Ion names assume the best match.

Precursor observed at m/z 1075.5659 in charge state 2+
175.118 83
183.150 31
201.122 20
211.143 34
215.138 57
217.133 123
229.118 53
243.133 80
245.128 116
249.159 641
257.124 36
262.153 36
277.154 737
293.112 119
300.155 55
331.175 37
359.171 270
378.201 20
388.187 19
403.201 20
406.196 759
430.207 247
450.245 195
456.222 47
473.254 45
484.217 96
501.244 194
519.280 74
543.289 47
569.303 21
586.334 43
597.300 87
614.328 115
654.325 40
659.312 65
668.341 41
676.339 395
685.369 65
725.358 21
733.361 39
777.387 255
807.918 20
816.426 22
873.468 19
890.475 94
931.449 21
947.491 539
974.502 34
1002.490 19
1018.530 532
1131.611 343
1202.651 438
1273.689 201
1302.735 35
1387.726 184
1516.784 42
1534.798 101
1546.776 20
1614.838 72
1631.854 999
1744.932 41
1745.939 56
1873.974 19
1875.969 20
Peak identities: 175.118 [y1]; 183.150 [int LP-CO]; 211.143 [int LP]; 215.138 [int LT]; 217.133 [int PF-CO]; 243.133 [int EL]; 245.128 [int PF]; 249.159 [a2]; 257.124 [int NAA]; 277.154 [b2]; 293.112 [int YE]; 359.171 [int PFN]; 378.201 [a3]; 388.187 [b3-H2O]; 406.196 [b3]; 430.207 [int PFNA]; 450.245 [y4]; 501.244 [int PFNAA]; 519.280 [b4]; 614.328 [int PFNAAL]; 659.312 [y6-NH3]; 676.339 [y6]; 685.369 [y14-H2O++]; 777.387 [y7]; 807.918 [y16-NH3++]; 816.426 [y16++]; 890.475 [y8]; 931.449 [b8-NH3]; 947.491 [y9]; 1002.490 [b9-NH3]; 1018.530 [y10]; 1131.611 [y11]; 1202.651 [y12]; 1273.689 [y13]; 1387.726 [y14]; 1516.784 [y15-H2O]; 1534.798 [y15]; 1631.854 [y16]; 1744.932 [y17]; 1745.939 [y17 13C]; 1873.974 [y18]
Putative peptide: LYELPFNAALAGLTPEGFAR (prob. 99%)
Modifications: none
Explained intensity: 90%
Bonds covered: 15 of 19
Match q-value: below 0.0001

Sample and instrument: Species listed for the study: Alteromonas macleodii and Ruegeria pomeroyi DSS-3. Sample details: strain: DSS-3; material: cells; medium: acetate. The peptides result from digestion with trypsin. Spectra from Orbitrap Fusion.